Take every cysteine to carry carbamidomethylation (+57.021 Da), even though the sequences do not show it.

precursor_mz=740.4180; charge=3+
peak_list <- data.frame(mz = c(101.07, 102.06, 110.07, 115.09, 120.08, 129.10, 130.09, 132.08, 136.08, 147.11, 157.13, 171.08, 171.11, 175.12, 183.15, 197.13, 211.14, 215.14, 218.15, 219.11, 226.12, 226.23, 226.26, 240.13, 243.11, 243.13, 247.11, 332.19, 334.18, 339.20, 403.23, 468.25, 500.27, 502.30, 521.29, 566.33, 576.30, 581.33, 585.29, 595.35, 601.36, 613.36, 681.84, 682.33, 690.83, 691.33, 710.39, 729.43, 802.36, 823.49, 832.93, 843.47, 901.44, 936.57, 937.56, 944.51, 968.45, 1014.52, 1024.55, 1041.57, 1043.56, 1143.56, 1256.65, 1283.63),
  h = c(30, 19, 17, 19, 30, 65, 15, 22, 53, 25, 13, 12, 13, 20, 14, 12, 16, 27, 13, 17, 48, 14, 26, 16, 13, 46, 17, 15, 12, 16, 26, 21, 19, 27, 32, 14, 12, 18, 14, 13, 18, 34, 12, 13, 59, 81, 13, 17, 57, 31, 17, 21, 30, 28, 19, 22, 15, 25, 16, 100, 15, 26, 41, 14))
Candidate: IEEKLPILNQPTNQVVANAK, confident, 99%
Mods: none
Formula: C98H167N27O31
Explained intensity: 42%
Backbone bonds with an ion: 14 of 19
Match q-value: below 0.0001
Neutral mass: 2218.232 Da
Annotation: 101.07 (immonium Q), 102.06 (immonium E), 129.10 (y1-H2O), 130.09 (y1-NH3), 147.11 (y1), 215.14 (a2), 218.15 (y2), 243.13 (b2), 332.19 (y3), 403.23 (y4), 500.27 (b4), 502.30 (y5), 521.29 (y10(2+)), 566.33 (int(PILNQ)), 581.33 (b10-NH3(2+)), 595.35 (b5-H2O), 601.36 (y6), 613.36 (b5), 729.43 (y7), 823.49 (b7), 843.47 (y8), 936.57 (b8), 1024.55 (y10-NH3), 1041.57 (y10)

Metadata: The protein sample was treated with trypsin for digestion. Acquisition instrument: Orbitrap Exploris 480.